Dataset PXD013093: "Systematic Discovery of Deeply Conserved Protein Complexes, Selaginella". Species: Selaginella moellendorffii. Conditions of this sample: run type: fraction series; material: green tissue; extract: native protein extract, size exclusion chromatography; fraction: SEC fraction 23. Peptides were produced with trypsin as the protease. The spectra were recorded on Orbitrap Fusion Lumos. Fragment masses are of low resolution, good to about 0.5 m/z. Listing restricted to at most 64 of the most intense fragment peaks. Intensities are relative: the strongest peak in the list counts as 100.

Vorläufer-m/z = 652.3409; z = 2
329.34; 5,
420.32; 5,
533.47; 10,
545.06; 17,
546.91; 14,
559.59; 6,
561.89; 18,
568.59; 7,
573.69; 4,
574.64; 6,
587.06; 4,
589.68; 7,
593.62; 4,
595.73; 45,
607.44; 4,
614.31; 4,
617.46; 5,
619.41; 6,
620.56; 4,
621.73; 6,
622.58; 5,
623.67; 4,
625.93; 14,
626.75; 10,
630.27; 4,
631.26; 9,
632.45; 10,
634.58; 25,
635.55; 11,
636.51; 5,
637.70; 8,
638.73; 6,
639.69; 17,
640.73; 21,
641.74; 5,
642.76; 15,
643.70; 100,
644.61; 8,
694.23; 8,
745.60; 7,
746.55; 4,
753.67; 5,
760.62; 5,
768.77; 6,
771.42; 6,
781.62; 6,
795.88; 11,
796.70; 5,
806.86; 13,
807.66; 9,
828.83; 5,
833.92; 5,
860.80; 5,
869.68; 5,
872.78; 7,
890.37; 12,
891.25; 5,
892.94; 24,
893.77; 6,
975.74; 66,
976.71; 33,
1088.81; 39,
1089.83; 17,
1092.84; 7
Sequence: NTLN[+0.9840]DLVIESGK [firm]
Precursor error: +0.4 ppm
Matched intensity: 48%
Bonds covered: 7 of 11
Source protein: Protein disulfide-isomerase (SELMODRAFT_142613, D8R0G0)
Species: Selaginella moellendorffii
Precursor neutral mass: 1302.667 Da
Stretches of unproven order: N4-D5, E9-K12
Identified fragments:
329.34; 5 b3,
420.32; 5 y4,
533.47; 10 y5,
545.06; 17 y10++,
546.91; 14 n/a,
559.59; 6 b5,
561.89; 18 n/a,
568.59; 7 n/a,
573.69; 4 n/a,
574.64; 6 n/a,
587.06; 4 n/a,
589.68; 7 n/a,
593.62; 4 n/a,
595.73; 45 y11++,
607.44; 4 n/a,
614.31; 4 n/a,
617.46; 5 n/a,
619.41; 6 n/a,
620.56; 4 n/a,
621.73; 6 n/a,
622.58; 5 n/a,
623.67; 4 n/a,
625.93; 14 n/a,
626.75; 10 n/a,
630.27; 4 n/a,
631.26; 9 n/a,
632.45; 10 y6,
634.58; 25 n/a,
635.55; 11 n/a,
636.51; 5 n/a,
637.70; 8 n/a,
638.73; 6 n/a,
639.69; 17 n/a,
640.73; 21 n/a,
641.74; 5 n/a,
642.76; 15 n/a,
643.70; 100 precursor-H2O++,
644.61; 8 n/a,
694.23; 8 n/a,
745.60; 7 y7,
746.55; 4 y7 iso1,
753.67; 5 b7-H2O,
760.62; 5 n/a,
768.77; 6 n/a,
771.42; 6 b7,
781.62; 6 n/a,
795.88; 11 n/a,
796.70; 5 n/a,
806.86; 13 n/a,
807.66; 9 n/a,
828.83; 5 n/a,
833.92; 5 n/a,
860.80; 5 n/a,
869.68; 5 n/a,
872.78; 7 n/a,
890.37; 12 n/a,
891.25; 5 n/a,
892.94; 24 n/a,
893.77; 6 n/a,
975.74; 66 y9,
976.71; 33 y9 iso1,
1088.81; 39 y10,
1089.83; 17 y10 iso1,
1092.84; 7 n/a